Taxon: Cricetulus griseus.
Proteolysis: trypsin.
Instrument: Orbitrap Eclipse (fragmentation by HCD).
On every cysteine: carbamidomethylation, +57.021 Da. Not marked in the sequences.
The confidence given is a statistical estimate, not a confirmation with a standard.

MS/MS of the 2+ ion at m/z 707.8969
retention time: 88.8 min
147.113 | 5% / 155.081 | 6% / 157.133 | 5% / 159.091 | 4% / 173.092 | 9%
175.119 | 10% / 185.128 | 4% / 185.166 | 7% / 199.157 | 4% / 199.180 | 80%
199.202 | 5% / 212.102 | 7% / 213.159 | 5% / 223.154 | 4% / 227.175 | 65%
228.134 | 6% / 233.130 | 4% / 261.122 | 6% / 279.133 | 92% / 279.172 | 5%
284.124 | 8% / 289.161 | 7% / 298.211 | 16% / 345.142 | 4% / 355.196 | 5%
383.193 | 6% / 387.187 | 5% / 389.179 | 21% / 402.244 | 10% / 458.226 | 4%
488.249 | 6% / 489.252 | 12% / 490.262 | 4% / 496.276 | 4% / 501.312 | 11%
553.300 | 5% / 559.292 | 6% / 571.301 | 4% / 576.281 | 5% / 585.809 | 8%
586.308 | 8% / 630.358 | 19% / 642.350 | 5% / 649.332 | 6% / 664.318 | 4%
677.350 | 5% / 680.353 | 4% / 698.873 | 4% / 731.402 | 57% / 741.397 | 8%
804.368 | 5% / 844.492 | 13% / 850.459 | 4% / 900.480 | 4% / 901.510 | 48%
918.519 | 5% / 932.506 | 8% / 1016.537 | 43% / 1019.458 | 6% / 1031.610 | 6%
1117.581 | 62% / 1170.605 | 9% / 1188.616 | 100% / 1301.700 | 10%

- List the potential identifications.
  ILATDGLTEVINR (very high, 99%)

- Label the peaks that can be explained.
  175.12 [y1], 289.16 [y2], 402.24 [y3], 501.31 [y4], 630.36 [y5], 731.40 [y6], 844.49 [y7], 901.51 [y8], 1016.54 [y9], 1117.58 [y10], 559.29 [y10(2+)], 1188.62 [y11], 1301.70 [y12], 227.18 [b2], 298.21 [b3], 571.30 [b6], 1170.61 [y11-H2O], 585.81 [y11-H2O(2+)], 642.35 [y12-H2O(2+)], 496.28 [b5-H2O], 553.30 [b6-H2O], 199.18 [a2], 155.08 [AT-H2O internal], 157.13 [LA-CO internal], 173.09 [AT internal], 185.13 [LA internal], 185.17 [VI-CO internal], 213.16 [VI internal], 228.13 [IN internal], 345.14 [ATDG internal], 387.19 [TDGL internal], 586.31 [y11-H2O(2+) M+1]

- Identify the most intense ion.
  At m/z 1188.616: y11, corresponding to the last 11 residues (ATDGLTEVINR), charge 1+.